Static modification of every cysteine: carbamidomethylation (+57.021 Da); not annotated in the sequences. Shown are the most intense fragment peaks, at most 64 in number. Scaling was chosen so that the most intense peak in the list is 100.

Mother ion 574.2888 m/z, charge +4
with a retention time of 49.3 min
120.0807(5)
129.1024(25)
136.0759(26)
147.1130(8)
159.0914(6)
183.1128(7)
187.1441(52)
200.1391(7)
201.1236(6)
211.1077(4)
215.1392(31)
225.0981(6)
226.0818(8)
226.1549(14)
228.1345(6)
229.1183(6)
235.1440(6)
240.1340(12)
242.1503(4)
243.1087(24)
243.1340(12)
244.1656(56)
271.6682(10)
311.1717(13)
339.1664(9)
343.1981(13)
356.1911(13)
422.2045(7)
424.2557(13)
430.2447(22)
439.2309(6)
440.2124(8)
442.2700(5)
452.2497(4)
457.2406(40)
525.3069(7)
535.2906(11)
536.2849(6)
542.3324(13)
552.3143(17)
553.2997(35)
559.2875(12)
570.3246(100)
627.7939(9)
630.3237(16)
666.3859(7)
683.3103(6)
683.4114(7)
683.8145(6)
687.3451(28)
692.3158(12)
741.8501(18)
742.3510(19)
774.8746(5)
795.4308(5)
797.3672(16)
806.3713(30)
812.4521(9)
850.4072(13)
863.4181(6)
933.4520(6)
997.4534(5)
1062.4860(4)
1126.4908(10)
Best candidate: TLQNILEVEKEM(ox)YGAEWPK
Posterior probability: 0.99
Mods: oxidation on M12 | Precursor error: -1.7 ppm | Explained intensity: 85% | Bonds covered: 17 of 18 | Observed mass: 2293.126 Da | Stretches of unproven order: T1-L2
What each peak is: b5 (570.3246), y2 (244.1656), a2 (187.1441), b4 (457.2406), b5-NH3 (553.2997), b2 (215.1392), y13²⁺ (806.3713), y6 (687.3451), immonium Y (136.0759), y1-H2O (129.1024), int QN (243.1087), y3 (430.2447), y12²⁺+i (742.3510), y12²⁺ (741.8501), b5-H2O (552.3143), y13-H2O²⁺ (797.3672), y5 (630.3237), y2-H2O (226.1549), y7 (850.4072), b3 (343.1981), a5 (542.3324), int LQN (356.1911), y11²⁺ (692.3158), y4 (559.2875), int LE (243.1340), y9 (1126.4908), b7 (812.4521), y10²⁺ (627.7939), y1 (147.1130), b4-NH3 (440.2124), b6-NH3 (666.3859), b6 (683.4114), int NI-CO (200.1391), int EV-CO (201.1236), y8-CH4SO (933.4520), y11-H2O²⁺+i (683.8145), b4-H2O (439.2309), int NI (228.1345), int EV (229.1183), immonium W (159.0914), y11-H2O²⁺ (683.3103), y8 (997.4534), b7-NH3 (795.4308), int EV-H2O (211.1077), y9-CH4SO (1062.4860), int LQ (242.1503)

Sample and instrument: Derived from Homo sapiens. Digestion of the proteins employed trypsin. Peptides were fragmented with HCD.